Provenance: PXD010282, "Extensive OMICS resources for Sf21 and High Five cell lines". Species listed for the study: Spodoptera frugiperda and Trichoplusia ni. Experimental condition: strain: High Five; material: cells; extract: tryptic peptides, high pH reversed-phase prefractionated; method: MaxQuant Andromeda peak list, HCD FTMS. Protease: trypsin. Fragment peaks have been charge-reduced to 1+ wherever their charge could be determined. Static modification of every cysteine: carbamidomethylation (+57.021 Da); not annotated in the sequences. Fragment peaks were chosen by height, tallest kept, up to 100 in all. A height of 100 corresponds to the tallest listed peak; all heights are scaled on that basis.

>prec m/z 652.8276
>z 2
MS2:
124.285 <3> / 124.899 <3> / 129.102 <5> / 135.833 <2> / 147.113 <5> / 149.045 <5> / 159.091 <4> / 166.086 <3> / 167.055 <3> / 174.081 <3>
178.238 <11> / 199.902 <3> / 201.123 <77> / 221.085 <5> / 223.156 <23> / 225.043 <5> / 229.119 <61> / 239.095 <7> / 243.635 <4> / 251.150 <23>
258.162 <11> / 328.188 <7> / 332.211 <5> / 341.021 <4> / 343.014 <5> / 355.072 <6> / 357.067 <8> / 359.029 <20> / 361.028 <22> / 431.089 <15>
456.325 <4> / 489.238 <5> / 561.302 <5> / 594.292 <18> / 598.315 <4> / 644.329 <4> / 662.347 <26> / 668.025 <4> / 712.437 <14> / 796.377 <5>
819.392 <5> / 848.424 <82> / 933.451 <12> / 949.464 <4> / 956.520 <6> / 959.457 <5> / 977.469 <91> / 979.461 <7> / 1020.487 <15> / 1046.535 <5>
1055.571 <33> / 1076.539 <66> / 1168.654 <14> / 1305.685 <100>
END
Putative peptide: DIVEWTEREK
Estimated probability: 99%
Modifications: none
Elemental formula: C57H89N15O20
Precursor mass error: -0.1 ppm
Matched intensity: 49%
Cleavages seen: 6 of 9
Protein: Centromere-associated protein E-like isoform X1 (LOC113507252, A0A7E5X0I2)
Organism: Trichoplusia ni
Observed mass: 1303.641 Da
Residues whose order the peaks leave open: D1-I2, E7-E9
Annotated peaks: 147.113 y1, 561.302 y4, 662.347 y5, 848.424 y6, 977.469 y7, 489.238 y7 2+, 1076.539 y8, 229.119 b2, 328.188 b3, 129.102 y1-H2O, 959.457 y7-H2O, 201.123 a2, 159.091 imm W